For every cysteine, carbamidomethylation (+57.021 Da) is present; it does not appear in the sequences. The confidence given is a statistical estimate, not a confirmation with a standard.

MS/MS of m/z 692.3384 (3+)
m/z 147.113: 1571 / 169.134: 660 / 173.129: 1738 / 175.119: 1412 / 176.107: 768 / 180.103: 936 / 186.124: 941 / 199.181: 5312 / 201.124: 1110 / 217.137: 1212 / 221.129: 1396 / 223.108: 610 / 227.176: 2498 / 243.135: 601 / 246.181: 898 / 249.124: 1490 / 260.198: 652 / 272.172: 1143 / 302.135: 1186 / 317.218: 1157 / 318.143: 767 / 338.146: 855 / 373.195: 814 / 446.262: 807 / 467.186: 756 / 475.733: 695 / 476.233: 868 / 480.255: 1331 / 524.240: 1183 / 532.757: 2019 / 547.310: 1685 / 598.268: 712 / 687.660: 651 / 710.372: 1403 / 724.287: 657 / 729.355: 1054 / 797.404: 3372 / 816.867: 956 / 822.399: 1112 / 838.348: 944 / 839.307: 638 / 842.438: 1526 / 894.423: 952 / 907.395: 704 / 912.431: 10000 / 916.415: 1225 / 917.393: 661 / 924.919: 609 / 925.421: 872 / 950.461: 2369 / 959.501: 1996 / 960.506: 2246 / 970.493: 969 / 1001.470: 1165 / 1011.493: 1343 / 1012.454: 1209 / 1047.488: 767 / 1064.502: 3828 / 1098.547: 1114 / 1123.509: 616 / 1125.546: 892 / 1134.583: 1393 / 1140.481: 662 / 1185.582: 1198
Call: LLEAHEEQNVDSYTEAVK
Probability correct: 0.99
Also possible: none found
Chemical formula: C89H139N23O34
Monoisotopic mass: 2073.9855 Da
Error: +3.8 ppm
Cleavages seen: 12 of 17
Protein match: Alpha-soluble NSF attachment protein (Napa, Q9DB05)
Taxon: Mus musculus
Residues whose order the peaks leave open: E3-E7
Ion assignments: {"y8": 912.431, "a2": 199.181, "b9": 1064.502, "y7": 797.404, "b2": 227.176, "b8": 950.461, "b9++": 532.757, "y5": 547.310, "y1": 147.113, "y6": 710.372, "y9": 1011.493, "int. VDS": 302.135, "b9-NH3++": 524.240, "y3": 317.218, "b7": 822.399, "y8-H2O": 894.423, "y2": 246.181, "y10": 1125.546, "y16++ iso1": 925.421, "int. EAH": 338.146, "y4": 446.262, "int. EAHE": 467.186, "b8++": 475.733, "y16++": 924.919, "int. LE": 243.135}

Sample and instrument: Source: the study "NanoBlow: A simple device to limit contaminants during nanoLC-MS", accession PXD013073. The sample was taken from Mus musculus. Recorded for this sample: material: brain tryptic digest; dose: 100 ng peptide injected. The digestion used trypsin. For these measurements the instrument was Q Exactive and fragmentation was done by HCD.